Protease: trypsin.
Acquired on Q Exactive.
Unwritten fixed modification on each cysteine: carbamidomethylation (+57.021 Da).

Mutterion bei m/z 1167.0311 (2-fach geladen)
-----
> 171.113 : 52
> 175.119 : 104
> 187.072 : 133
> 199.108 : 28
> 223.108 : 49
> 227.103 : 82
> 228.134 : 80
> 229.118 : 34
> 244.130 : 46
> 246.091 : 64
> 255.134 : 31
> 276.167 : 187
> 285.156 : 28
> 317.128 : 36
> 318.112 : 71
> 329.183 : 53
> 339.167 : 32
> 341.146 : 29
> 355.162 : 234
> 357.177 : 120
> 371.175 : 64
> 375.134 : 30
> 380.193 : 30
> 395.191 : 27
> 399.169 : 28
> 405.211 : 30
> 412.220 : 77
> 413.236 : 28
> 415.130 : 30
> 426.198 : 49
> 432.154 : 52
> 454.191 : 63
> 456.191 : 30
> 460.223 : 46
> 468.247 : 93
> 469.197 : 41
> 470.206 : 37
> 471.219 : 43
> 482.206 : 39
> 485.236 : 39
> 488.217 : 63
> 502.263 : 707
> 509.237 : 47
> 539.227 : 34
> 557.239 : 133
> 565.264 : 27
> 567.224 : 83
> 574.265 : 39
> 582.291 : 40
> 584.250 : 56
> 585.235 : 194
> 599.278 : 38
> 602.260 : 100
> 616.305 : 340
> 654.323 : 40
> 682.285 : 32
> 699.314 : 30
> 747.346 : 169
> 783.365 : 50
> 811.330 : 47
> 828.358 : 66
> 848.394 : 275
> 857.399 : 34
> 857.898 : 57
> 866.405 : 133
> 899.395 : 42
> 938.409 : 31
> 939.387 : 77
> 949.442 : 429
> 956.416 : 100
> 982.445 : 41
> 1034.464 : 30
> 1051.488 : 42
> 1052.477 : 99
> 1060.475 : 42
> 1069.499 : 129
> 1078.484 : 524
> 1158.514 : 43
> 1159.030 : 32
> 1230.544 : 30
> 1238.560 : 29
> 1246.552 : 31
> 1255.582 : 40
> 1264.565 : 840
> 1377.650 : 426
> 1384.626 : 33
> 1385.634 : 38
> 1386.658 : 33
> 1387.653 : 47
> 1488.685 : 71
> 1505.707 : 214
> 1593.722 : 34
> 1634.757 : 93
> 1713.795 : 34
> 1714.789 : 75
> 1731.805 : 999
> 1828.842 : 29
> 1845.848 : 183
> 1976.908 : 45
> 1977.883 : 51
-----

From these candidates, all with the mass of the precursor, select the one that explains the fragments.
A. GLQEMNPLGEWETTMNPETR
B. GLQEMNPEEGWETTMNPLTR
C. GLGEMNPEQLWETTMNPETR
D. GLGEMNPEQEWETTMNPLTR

Answer: C (GLGEMNPEQLWETTMNPETR).

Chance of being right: 99%
Ions assigned:
175.119,y1
276.167,y2
405.211,y3
502.263,y4
616.305,y5
747.346,y6
848.394,y7
949.442,y8
1078.484,y9
1264.565,y10
1377.650,y11
1505.707,y12
1634.757,y13
1731.805,y14
866.405,y14++
1845.848,y15
171.113,b2
228.134,b3
357.177,b4
488.217,b5
602.260,b6
699.314,b7
828.358,b8
956.416,b9
1069.499,b10
1255.582,b11
1384.626,b12
485.236,y4-NH3
599.278,y5-NH3
1060.475,y9-H2O
1246.552,y10-H2O
1488.685,y12-NH3
1713.795,y14-H2O
1714.789,y14-NH3
857.399,y14-H2O++
857.898,y14-NH3++
339.167,b4-H2O
470.206,b5-H2O
584.250,b6-H2O
585.235,b6-NH3
682.285,b7-NH3
811.330,b8-NH3
938.409,b9-H2O
939.387,b9-NH3
1051.488,b10-H2O
1052.477,b10-NH3
1238.560,b11-NH3
329.183,a4
460.223,a5
574.265,a6
1158.514,precursor-NH3++
187.072,internal GE
199.108,internal PE-CO
227.103,internal PE
246.091,internal MN
318.112,internal GEM
341.146,internal NPE
355.162,internal PEQ
375.134,internal EMN
432.154,internal GEMN
468.247,internal PEQL
469.197,internal NPEQ
654.323,internal PEQLW
783.365,internal PEQLWE
1159.030,precursor-NH3++ isotope
1385.634,b12 isotope
1386.658,b12 2nd isotope
1387.653,b12 3rd isotope